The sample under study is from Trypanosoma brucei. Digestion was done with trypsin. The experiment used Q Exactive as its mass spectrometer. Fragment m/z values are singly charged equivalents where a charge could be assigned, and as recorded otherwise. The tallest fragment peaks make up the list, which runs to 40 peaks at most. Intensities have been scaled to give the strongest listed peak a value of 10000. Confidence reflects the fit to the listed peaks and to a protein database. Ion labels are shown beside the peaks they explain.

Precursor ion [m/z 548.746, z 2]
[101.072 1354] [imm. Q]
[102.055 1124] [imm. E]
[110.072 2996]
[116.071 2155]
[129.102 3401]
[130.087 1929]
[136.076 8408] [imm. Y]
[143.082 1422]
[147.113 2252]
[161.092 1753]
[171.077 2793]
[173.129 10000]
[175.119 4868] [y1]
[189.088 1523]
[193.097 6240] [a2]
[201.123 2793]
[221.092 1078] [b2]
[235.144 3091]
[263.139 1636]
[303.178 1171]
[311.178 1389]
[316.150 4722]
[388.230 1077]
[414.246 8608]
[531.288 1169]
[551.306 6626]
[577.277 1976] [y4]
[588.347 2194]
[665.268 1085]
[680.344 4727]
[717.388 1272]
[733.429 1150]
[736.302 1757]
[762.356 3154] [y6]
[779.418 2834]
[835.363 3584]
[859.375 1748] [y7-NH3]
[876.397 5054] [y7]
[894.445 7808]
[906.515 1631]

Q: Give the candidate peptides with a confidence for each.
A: GYNGQC[Carbamidomethyl]LER (very high, 99%)

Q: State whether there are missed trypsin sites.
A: None present.

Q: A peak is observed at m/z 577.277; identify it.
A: m/z 577.277 is assigned as y4, that is, the last 4 residues (CLER), charge 1+.